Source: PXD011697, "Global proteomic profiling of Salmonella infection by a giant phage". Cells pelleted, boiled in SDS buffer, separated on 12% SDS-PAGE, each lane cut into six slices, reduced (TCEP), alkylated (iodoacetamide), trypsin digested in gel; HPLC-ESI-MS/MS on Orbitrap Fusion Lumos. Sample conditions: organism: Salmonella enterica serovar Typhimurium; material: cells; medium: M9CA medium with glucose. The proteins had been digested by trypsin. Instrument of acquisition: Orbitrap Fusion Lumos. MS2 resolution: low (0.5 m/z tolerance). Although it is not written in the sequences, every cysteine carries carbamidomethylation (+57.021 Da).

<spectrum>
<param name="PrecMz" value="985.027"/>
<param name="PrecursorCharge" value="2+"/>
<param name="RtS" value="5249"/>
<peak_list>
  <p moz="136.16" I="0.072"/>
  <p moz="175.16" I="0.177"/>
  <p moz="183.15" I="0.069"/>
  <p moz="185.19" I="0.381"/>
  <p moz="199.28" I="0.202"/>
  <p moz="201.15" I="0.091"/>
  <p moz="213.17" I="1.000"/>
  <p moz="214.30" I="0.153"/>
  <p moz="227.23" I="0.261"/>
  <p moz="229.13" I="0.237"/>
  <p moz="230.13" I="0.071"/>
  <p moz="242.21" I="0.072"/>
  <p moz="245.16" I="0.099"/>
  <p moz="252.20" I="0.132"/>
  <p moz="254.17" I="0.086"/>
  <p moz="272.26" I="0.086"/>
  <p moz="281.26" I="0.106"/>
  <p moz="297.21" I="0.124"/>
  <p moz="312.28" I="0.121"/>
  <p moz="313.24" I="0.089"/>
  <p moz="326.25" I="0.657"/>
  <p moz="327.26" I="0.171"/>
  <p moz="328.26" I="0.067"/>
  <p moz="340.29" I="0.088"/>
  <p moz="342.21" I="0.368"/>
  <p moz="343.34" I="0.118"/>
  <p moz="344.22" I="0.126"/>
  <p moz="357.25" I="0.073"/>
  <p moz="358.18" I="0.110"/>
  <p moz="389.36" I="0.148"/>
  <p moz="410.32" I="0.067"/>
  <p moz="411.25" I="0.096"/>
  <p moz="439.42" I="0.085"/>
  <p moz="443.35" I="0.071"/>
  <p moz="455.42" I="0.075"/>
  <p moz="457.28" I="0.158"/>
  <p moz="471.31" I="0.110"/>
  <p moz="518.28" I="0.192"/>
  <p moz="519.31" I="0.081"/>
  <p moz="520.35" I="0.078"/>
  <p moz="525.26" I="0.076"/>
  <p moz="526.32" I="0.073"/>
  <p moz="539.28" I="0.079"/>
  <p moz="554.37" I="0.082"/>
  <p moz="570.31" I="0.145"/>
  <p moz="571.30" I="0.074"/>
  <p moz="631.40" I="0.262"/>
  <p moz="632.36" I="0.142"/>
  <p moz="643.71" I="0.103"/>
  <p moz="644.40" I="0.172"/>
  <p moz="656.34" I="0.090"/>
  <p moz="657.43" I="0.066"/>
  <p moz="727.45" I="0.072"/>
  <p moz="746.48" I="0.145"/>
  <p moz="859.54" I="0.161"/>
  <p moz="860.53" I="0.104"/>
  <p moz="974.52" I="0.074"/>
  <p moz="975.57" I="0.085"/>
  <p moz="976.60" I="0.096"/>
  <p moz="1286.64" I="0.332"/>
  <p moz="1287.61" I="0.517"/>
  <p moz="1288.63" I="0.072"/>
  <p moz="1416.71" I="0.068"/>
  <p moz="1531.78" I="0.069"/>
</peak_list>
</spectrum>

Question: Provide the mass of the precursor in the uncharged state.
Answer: 1968.039 Da, the result of (m/z minus 1.00728) times 2.

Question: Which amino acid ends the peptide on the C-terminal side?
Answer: R, that is, arginine.

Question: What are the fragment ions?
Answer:
y1	175.16
a2	185.19
b2	213.17
b3	326.25
y3	389.36
b4	439.42
y4	518.28
y4 M+1	519.31
b5	554.37
y5	631.40
y5 M+1	632.36
y6	746.48
y7	859.54
y7 M+1	860.53
y8	974.52
y11	1286.64

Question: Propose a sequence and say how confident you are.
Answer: VLLLDEPTNDLDIETLR (very high)

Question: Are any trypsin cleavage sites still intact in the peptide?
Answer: No site was missed.

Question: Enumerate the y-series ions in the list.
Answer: y1, y3, y4, y5, y6, y7, y8 and y11.

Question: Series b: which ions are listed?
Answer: b2, b3, b4 and b5.

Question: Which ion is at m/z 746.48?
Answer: The ion at m/z 746.48 is y6, corresponding to the last 6 residues (DIETLR), charge 1+.